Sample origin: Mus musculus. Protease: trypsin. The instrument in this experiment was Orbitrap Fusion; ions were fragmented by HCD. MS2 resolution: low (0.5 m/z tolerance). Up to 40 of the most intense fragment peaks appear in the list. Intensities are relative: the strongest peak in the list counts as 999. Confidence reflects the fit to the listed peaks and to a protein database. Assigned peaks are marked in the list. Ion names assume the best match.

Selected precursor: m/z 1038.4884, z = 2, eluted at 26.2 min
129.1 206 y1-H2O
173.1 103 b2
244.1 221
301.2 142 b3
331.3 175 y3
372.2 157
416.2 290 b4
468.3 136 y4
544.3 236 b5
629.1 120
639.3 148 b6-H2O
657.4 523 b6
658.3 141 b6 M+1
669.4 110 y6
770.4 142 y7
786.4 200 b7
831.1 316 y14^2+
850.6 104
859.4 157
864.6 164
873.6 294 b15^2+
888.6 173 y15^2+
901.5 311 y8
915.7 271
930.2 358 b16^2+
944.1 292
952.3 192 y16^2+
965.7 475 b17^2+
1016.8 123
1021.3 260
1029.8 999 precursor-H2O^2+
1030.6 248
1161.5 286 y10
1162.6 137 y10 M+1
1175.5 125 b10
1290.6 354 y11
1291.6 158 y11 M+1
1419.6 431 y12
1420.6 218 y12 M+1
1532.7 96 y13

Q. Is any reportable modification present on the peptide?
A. Modifications to report: none.

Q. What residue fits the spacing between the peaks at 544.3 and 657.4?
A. Gap 113.1: leucine or isoleucine (L/I), residue mass 113.1.

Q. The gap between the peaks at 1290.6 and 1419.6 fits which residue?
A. The observed gap, 129.0, agrees with the residue mass of glutamate (E), 129.0.

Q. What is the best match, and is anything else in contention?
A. TAQDKIEEMEMTNSHLAK (prob. 0.99)

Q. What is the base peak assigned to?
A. At m/z 1029.8 the ion is precursor-H2O^2+, which denotes the whole peptide after loss of water.

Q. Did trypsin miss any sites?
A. n = 1; after K5.